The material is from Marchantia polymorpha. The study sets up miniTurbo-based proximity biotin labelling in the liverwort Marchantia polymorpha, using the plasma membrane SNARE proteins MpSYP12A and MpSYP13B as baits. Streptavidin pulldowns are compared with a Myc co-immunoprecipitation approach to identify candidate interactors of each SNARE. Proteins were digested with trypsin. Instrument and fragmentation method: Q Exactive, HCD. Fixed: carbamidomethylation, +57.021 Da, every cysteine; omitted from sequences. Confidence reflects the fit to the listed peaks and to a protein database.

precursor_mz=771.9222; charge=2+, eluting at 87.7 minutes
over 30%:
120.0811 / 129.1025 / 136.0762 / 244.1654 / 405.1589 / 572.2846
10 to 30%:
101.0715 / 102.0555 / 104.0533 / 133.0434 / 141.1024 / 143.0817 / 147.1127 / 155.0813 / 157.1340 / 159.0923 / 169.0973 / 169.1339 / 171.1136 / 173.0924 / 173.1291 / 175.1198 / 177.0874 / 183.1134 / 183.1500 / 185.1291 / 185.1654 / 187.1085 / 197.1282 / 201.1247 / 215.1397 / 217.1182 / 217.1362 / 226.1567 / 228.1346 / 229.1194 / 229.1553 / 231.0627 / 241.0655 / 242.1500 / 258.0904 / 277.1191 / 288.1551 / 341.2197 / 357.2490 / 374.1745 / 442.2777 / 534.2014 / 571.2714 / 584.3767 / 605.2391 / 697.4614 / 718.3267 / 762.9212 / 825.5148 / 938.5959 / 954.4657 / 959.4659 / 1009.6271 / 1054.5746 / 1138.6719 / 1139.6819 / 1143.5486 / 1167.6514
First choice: CPFEAIQIINLPK
Match confidence: 99%
Modifications: only the fixed ones
Calculated mass: 1541.8276 Da
Precursor mass error: +1.5 ppm
Explained intensity: 47%
From protein: ABC transporter E family member 2 (AXG93_242s1020, A0A176VNR2)
Organism: Marchantia polymorpha
Precursor neutral mass: 1541.830 Da
Order taken from the database: C1-P2, I9-N10
Ion assignments: Q immonium (101.0715) | E immonium (102.0555) | F immonium (120.0811) | y1-H2O+ (129.1025) | a1+ (133.0434) | y1+ (147.1127) | y2-H2O+ (226.1567) | y2+ (244.1654) | b2+ (258.0904) | int IIN (341.2197) | y3+ (357.2490) | b3+ (405.1589) | b4+ (534.2014) | y5+ (584.3767) | b5+ (605.2391) | y6+ (697.4614) | b6+ (718.3267) | prec-H2O++ (762.9212) | y7+ (825.5148) | y8+ (938.5959) | b8+ (959.4659) | y10+ (1138.6719) | y10+ M+1 (1139.6819)